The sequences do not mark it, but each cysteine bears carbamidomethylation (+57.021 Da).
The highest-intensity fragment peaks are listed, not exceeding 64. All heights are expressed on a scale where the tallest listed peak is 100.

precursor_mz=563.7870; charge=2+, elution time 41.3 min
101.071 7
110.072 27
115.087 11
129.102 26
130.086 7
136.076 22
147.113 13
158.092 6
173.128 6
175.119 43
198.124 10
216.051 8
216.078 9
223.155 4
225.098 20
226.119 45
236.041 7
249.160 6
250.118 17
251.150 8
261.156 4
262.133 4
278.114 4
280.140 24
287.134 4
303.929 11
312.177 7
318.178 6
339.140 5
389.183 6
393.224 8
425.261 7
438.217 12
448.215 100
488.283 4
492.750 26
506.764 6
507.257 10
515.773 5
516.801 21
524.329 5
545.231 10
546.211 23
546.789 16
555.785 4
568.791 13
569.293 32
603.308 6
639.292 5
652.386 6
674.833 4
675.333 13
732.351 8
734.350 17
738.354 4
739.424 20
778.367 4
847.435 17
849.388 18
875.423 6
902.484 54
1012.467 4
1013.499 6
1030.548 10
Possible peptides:
#1 AAHLMDVAGNK (very strong)
Matched intensity: 24% | Cleavages seen: 9 of 10 | Stretches of unproven order: none
Ions assigned: {"immonium H": 110.072, "a2": 115.087, "y1-18": 129.102, "y1-17": 130.086, "y1": 147.113, "y2": 261.156, "b3-18": 262.133, "b3": 280.140, "y3": 318.178, "b4": 393.224, "y5": 488.283, "y9^2": 492.750, "y6": 603.308, "b6": 639.292, "y7": 734.350, "b7": 738.354, "y8": 847.435}

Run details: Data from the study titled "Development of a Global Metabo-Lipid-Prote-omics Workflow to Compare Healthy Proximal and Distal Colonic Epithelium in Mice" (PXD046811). Material from Mus musculus was analysed. Experimental condition: genotype: wild type; health: healthy. Proteins were digested with trypsin. Fragmentation: HCD; instrument: Q Exactive HF-X.